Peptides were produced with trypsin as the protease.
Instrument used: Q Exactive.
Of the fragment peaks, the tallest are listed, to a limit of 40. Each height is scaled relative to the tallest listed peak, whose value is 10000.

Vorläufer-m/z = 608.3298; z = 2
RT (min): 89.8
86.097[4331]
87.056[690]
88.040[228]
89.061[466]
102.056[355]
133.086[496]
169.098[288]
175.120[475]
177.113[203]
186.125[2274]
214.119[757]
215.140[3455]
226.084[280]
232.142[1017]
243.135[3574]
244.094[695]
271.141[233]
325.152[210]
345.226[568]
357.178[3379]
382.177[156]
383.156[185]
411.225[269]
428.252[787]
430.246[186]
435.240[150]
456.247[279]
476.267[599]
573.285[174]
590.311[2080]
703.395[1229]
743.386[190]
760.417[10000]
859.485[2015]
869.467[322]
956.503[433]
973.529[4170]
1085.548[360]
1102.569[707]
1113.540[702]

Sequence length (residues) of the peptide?
Peptide length = 11 residues.

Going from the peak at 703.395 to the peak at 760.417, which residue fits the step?
The residue matching the gap of 57.022 is glycine (G), residue mass 57.021.

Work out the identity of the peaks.
175.120 y1 +R; 232.142 y2 +G; 345.226 y3 +L; 476.267 y4 +M; 590.311 y5 +N; 703.395 y6 +L; 760.417 y7 +G; 859.485 y8 +V; 430.246 y8++; 973.529 y9 +N; 1102.569 y10 +E; 243.135 b2 +LE; 357.178 b3 +N; 456.247 b4 +V; 573.285 y5-NH3; 743.386 y7-NH3; 956.503 y9-NH3; 1085.548 y10-NH3; 215.140 a2; 428.252 a4; 186.125 int. NV-CO; 214.119 int. NV; 226.084 int. EN-H2O; 244.094 int. EN; 271.141 int. NVG; 86.097 Imm-L/I; 87.056 Imm-N; 102.056 Imm-E

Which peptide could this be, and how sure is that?
LENVGLNMLGR
Confidence: almost certain

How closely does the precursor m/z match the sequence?
The calculated m/z is 608.3293, so the error is +0.7 ppm.

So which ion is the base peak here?
The annotation at m/z 760.417 is y7, which stands for the last 7 residues (GLNMLGR), charge 1+.

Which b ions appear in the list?
b2, b3 and b4.

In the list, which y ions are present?
y1, y2, y3, y4, y5, y6, y7, y8, y9 and y10.